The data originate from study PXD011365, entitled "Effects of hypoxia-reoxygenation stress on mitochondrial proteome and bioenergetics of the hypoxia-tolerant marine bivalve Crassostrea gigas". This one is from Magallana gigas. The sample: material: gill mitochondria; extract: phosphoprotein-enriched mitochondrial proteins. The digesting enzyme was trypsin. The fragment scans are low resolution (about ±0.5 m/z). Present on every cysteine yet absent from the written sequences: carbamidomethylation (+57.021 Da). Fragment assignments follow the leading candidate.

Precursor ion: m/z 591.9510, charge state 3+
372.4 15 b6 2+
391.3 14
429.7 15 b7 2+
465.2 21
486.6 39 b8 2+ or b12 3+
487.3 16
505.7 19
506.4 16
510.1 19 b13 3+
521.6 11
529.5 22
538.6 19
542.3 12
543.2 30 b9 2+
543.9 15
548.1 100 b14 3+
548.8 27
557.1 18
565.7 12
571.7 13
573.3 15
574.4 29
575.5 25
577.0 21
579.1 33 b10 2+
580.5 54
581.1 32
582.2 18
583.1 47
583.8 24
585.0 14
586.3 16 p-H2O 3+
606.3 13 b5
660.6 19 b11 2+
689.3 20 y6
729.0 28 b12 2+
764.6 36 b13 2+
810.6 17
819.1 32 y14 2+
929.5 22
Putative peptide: HNQIIHDNIAYHANN
Probability correct: 0.99
Modified residues: none
Chemical formula: C76H112N26O24
Monoisotopic mass: 1772.8343 Da
Error: -1.8 ppm
Residues the ladder does not order: N2-I5, N8-I9